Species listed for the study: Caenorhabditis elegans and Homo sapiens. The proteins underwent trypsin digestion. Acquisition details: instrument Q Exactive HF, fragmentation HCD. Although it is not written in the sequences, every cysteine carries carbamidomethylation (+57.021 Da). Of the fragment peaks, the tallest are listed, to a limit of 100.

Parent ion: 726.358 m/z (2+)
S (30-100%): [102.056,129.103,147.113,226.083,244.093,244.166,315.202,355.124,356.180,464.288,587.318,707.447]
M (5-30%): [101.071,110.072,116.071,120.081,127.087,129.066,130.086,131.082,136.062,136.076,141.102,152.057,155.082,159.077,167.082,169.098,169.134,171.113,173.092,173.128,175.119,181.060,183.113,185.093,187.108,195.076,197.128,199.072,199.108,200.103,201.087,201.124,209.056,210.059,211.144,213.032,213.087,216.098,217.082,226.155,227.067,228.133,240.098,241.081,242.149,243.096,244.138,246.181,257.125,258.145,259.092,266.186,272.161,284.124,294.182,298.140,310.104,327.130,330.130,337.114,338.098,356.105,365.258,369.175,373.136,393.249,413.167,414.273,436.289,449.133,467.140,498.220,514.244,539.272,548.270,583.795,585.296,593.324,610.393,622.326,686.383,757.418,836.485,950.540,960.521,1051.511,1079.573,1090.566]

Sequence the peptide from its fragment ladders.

The 2+ precursor ion, m/z 726.358, has neutral mass 1450.701 Da.

y series, C-terminal end first, starting from the mass of water plus a proton (19.018):
y1 147.113: +128.095 = K
y2 244.166: +97.053 = P
y3 315.202: +71.036 = A
y4 414.273: +99.071 = V
y6 610.393: +196.120 = a gap (could be P + V, in either order)
y7 707.447: +97.054 = P
y8 836.485: +129.038 = E
y9 950.540: +114.055 = N
y10 1079.573: +129.033 = E
Step from the last y ion to MH+: 372.14 = a stretch that the mass alone does not identify

b ladder from the N-terminus, baseline proton = 1.007:
b2 244.093: +243.086 = a gap (could be D + Q, or E + N, or G + W, in either order)
b3 373.136: +129.043 = E

These singly charged ions give only part of the sequence: (243.086 Da)EENEP(196.120 Da)VAPK.

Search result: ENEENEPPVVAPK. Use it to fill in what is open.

243.086 = EN (calculated 243.086)
196.120 = PV (calculated 196.121)
Total: 1450.694 Da calculated, 1450.701 Da from the precursor.

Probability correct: 99%
Annotated peaks: 102.056 a1, 129.103 y1-H2O, 130.086 y1-NH3, 147.113 y1, 216.098 a2, 226.083 b2-H2O, 226.155 y2-H2O, 227.067 b2-NH3, 244.093 b2, 244.166 y2, 294.182 PPV internal, 315.202 y3, 355.124 b3-H2O, 356.105 b3-NH3, 373.136 b3, 393.249 PPVV internal, 414.273 y4, 464.288 PPVVA internal, 610.393 y6, 707.447 y7, 836.485 y8, 950.540 y9, 1079.573 y10